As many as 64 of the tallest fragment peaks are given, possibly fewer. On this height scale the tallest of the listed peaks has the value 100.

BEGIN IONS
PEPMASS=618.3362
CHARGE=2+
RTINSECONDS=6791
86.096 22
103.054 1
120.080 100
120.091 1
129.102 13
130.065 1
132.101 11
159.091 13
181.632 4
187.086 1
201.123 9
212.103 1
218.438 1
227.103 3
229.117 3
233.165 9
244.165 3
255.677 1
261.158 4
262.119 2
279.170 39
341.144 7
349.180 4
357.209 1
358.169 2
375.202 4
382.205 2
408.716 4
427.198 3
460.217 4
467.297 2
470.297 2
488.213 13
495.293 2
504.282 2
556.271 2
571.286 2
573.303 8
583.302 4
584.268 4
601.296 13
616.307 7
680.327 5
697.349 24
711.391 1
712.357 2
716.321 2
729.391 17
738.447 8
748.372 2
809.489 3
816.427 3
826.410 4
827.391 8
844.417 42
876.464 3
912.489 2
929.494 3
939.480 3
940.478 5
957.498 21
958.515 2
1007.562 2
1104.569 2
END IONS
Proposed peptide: DLKPENFLFL 99%
Modified residues: none; Formula: C60H90N12O16; Cleavages seen: 7 of 9; Measured neutral mass: 1234.658 Da; Termini: one end was not made by the enzyme
Peaks accounted for: 86.096 is Imm-L/I; 120.080 is Imm-F; 132.101 is y1; 201.123 is a2; 227.103 is int. PE; 229.117 is b2; 261.158 is y2-H2O; 262.119 is int. NF; 279.170 is y2; 341.144 is int. PEN; 349.180 is b6++; 357.209 is b3; 375.202 is int. NFL; 488.213 is int. PENF; 504.282 is y8++; 583.302 is b5; 601.296 is int. PENFL; 680.327 is b6-NH3; 697.349 is b6; 816.427 is a7; 826.410 is b7-H2O; 827.391 is b7-NH3; 844.417 is b7; 939.480 is b8-H2O; 940.478 is b8-NH3; 957.498 is b8; 1007.562 is y8; 1104.569 is b9

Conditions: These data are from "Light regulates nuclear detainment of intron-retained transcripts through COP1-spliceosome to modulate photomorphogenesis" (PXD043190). Sample origin: Arabidopsis thaliana. Sample conditions: genotype: DCS2 overexpression (YFP tag); treatment: immunoprecipitation bait DCS2 (YFP tag). The peptides come from proteins digested with trypsin. The peptide ions were fragmented by HCD; the mass spectrometer was Orbitrap Fusion.